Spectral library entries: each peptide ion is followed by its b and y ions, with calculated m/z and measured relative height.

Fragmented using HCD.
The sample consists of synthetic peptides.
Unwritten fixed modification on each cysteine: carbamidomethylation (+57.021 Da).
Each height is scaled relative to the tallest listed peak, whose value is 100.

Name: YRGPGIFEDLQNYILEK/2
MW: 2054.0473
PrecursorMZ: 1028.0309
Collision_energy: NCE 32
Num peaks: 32
147.113 48 y1
276.155 59 y2
320.172 22 b2
377.193 7 b3
389.239 100 y3
502.324 37 y4
518.248 11 b9²⁺
531.267 7 b5
574.790 11 b10²⁺
638.820 30 b11²⁺
644.352 30 b6
665.387 15 y5
695.841 67 b12²⁺
777.373 74 b13²⁺
779.430 15 y6
791.420 15 b7
833.915 11 b14²⁺
890.457 7 b15²⁺
907.488 4 y7
920.462 22 b8
1020.572 19 y8
1035.489 70 b9
1135.599 4 y9
1148.573 26 b10
1276.632 30 b11
1390.675 33 b12
1411.710 7 y11
1553.738 30 b13
1666.822 26 b14
1735.890 4 y15
1779.906 15 b15
1908.949 7 b16

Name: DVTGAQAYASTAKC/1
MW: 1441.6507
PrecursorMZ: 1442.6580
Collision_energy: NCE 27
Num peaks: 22
307.143 21 y2
316.150 7 b3
378.181 11 y3
444.209 26 b5
479.228 21 y4
566.260 79 y5
572.267 38 b6
637.297 89 y6
643.305 100 b7
800.361 78 y7
806.368 68 b8
871.398 65 y8
877.405 88 b9
964.437 29 b10
999.456 30 y9
1065.485 14 b11
1070.494 12 y10
1127.515 31 y11
1136.522 25 b12
1228.563 34 y12
1264.617 9 b13
1327.631 33 y13

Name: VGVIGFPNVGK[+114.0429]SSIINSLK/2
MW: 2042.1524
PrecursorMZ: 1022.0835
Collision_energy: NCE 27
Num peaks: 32
147.113 1 y1
256.166 16 b3
260.197 2 y2
347.229 3 y3
369.250 3 b4
426.271 5 b5
461.272 11 y4
573.340 23 b6
574.356 10 y5
670.392 1 b7
687.440 2 y6
735.917 62 y13²⁺
774.472 3 y7
784.435 3 b8
809.452 17 y14²⁺
837.962 23 y15²⁺
861.504 11 y8
883.504 7 b9
894.504 21 y16²⁺
940.525 2 b10
944.039 3 y17²⁺
972.549 3 y18²⁺
1103.642 5 y9
1160.663 29 y10
1182.663 4 b11
1259.732 7 y11
1356.727 2 b13
1373.775 7 y12
1470.828 100 y13
1582.895 2 b15
1617.896 5 y14
1674.917 15 y15

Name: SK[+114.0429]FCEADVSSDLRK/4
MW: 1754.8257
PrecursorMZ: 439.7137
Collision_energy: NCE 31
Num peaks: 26
147.113 13 y1
208.653 4 y3²⁺
266.166 2 y4²⁺
303.214 4 y2
309.682 6 y5²⁺
330.177 17 b2
353.198 29 y6²⁺
402.732 28 y7²⁺
416.298 34 y3
427.203 4 y11³⁺
460.246 33 y8²⁺
477.246 17 b3
495.764 26 y9²⁺
531.325 14 y4
560.286 12 y10²⁺
618.357 36 y5
637.276 9 b4
640.301 13 y11²⁺
705.389 100 y6
713.835 5 y12²⁺
766.319 6 b5
804.457 14 y7
919.484 13 y8
952.383 2 b7
990.521 8 y9
1119.564 2 y10

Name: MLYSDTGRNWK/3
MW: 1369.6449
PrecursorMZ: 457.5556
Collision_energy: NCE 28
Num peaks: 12
147.113 3 y1
245.132 9 b2
333.192 2 y2
381.206 11 y6²⁺
438.720 5 y7²⁺
482.236 24 y8²⁺
563.767 100 y9²⁺
620.309 38 y10²⁺
660.358 3 y5
761.405 7 y6
876.432 7 y7
963.464 12 y8

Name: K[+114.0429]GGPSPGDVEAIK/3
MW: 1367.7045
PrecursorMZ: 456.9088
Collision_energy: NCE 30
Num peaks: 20
147.113 21 y1
227.624 2 b4²⁺
260.197 9 y2
271.140 3 b5²⁺
300.167 11 b2
319.666 2 b6²⁺
331.234 15 y3
348.177 2 b7²⁺
357.188 38 b3
414.727 100 y8²⁺
454.241 6 b4
460.277 19 y4
541.273 87 b5
559.345 20 y5
674.372 28 y6
695.347 2 b7
731.393 85 y7
810.374 7 b8
828.446 40 y8
915.478 5 y9

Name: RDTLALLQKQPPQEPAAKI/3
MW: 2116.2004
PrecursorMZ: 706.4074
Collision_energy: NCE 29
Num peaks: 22
260.197 14 y2
331.234 3 y3
392.240 4 b7²⁺
475.769 29 y9²⁺
499.324 20 y5
557.304 12 b5
584.346 41 b10²⁺
603.846 3 y11²⁺
632.872 5 b11²⁺
667.875 3 y12²⁺
670.388 30 b6
783.472 32 b7
809.949 14 b14²⁺
853.478 14 y8
893.994 11 b16²⁺
911.531 35 b8
929.513 24 b17²⁺
950.531 100 y9
993.560 3 b18²⁺
1039.626 23 b9
1078.589 10 y10
1167.684 10 b10

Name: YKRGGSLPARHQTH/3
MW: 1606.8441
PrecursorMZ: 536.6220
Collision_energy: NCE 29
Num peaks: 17
156.077 100 y1
257.124 17 y2
292.166 2 b2
381.716 12 b7²⁺
385.183 3 y3
423.720 18 y7²⁺
430.243 2 b8²⁺
448.267 2 b3
543.812 15 b10²⁺
580.800 4 y11²⁺
612.341 14 b11²⁺
649.342 3 b6
676.371 31 b12²⁺
726.895 60 b13²⁺
749.380 3 y6
762.426 14 b7
846.433 15 y7

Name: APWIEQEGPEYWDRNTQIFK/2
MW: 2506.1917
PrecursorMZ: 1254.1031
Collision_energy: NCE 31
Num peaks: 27
147.113 12 y1
169.097 29 b2
294.181 29 y2
355.176 100 b3
407.265 18 y3
468.261 41 b4
535.324 12 y4
597.303 29 b5
636.372 12 y5
725.362 18 b6
854.404 41 b7
906.516 47 y7
911.426 12 b8
955.955 12 y15²⁺
1020.477 18 y16²⁺
1021.543 18 y8
1050.974 29 b17²⁺
1077.019 18 y17²⁺
1107.516 12 b18²⁺
1137.521 12 b10
1170.058 18 y18²⁺
1181.050 6 b19²⁺
1207.622 24 y9
1596.781 24 y12
1653.802 53 y13
1782.845 24 y14
1910.903 6 y15

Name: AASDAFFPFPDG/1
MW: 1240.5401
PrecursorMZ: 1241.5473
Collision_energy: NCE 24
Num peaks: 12
288.119 30 y3
345.140 2 b4
416.178 2 b5
435.187 2 y4
532.240 100 y5
563.246 12 b6
679.309 38 y6
710.314 35 b7
807.367 8 b8
826.377 5 y7
954.436 34 b9
1166.515 4 b11

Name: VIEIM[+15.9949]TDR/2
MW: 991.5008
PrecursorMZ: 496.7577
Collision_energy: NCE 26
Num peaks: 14
175.119 5 y1
213.160 27 b2
269.618 1 y4²⁺
290.146 1 y2
326.160 2 y5²⁺
342.202 9 b3
390.681 2 y6²⁺
391.194 7 y3
447.223 7 y7²⁺
455.286 1 b4
538.229 12 y4
651.313 26 y5
780.356 100 y6
893.440 11 y7